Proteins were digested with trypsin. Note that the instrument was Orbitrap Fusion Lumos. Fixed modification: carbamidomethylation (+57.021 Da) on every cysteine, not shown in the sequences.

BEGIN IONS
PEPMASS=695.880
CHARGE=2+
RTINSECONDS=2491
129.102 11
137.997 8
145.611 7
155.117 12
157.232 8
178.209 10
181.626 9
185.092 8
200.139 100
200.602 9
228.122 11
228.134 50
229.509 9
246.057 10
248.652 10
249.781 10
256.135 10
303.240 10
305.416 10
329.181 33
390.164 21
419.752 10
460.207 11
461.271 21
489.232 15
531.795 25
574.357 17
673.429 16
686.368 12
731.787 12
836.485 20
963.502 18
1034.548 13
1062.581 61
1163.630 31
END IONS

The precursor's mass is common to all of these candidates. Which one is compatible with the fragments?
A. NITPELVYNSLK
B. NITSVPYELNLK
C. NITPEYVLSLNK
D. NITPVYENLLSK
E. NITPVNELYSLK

The answer is C, NITPEYVLSLNK. Counting the matched b and y ions gives 7 for A, 5 for B, 9 for C, 6 for D and 5 for E.

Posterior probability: 99%
Interpreted peaks:
mz,ion
129.102,y1-H2O
200.139,a2
228.134,b2
329.181,b3
390.164,int(PEY)
461.271,y4
489.232,int(PEYV)
531.795,y9^2
574.357,y5
673.429,y6
836.485,y7
1062.581,y9
1163.630,y10